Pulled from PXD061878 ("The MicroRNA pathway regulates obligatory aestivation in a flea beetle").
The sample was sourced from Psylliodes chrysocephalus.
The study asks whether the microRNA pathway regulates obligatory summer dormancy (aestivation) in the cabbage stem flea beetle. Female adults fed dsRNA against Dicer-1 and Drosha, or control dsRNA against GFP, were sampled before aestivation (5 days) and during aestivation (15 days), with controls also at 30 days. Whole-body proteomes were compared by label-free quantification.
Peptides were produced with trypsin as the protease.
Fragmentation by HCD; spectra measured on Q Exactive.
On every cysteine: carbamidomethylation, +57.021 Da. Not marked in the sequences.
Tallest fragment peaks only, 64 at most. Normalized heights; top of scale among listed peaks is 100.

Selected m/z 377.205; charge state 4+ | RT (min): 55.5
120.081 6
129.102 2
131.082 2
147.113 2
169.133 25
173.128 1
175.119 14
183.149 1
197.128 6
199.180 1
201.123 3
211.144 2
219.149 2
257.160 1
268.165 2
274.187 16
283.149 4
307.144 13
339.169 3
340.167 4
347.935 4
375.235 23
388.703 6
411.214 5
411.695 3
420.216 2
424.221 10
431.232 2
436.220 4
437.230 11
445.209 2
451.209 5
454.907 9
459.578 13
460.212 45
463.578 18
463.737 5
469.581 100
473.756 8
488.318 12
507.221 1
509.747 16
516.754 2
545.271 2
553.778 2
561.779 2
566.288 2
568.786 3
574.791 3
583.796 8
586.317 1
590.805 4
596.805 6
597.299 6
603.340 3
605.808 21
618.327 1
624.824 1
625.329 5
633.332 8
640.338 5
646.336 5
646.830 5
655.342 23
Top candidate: VPVANVSVVDLTVR plus a calcium ion in place of two protons (+37.947 Da), site not determined, 0.90
Protein match: Glyceraldehyde-3-phosphate dehydrogenase (PSYICH_LOCUS6819, A0A9P0CV10); Protein positions: 232-245; Measured neutral mass: 1504.791 Da
Labelled peaks:
120.081 6 ?
129.102 2 ?
131.082 2 ?
147.113 2 ?
169.133 25 a2
173.128 1 ?
175.119 14 y1
183.149 1 ?
197.128 6 b2
199.180 1 ?
201.123 3 ?
211.144 2 ?
219.149 2 ?
257.160 1 y2-17
268.165 2 int(PVA)
274.187 16 y2
283.149 4 ?
307.144 13 ?
339.169 3 ?
340.167 4 ?
347.935 4 ?
375.235 23 y3
388.703 6 ?
411.214 5 y7-18^2
411.695 3 ?
420.216 2 y7^2
424.221 10 ?
431.232 2 ?
436.220 4 ?
437.230 11 ?
445.209 2 ?
451.209 5 ?
454.907 9 ?
459.578 13 ?
460.212 45 ?
463.578 18 ?
463.737 5 y8^2
469.581 100 ?
473.756 8 ?
488.318 12 y4
507.221 1 ?
509.747 16 ?
516.754 2 ?
545.271 2 ?
553.778 2 ?
561.779 2 y10-17^2
566.288 2 ?
568.786 3 ?
574.791 3 ?
583.796 8 ?
586.317 1 ?
590.805 4 ?
596.805 6 y11-18^2
597.299 6 y11-17^2
603.340 3 ?
605.808 21 y11^2
618.327 1 ?
624.824 1 ?
625.329 5 ?
633.332 8 ?
640.338 5 ?
646.336 5 y12-18^2
646.830 5 y12-17^2
655.342 23 y12^2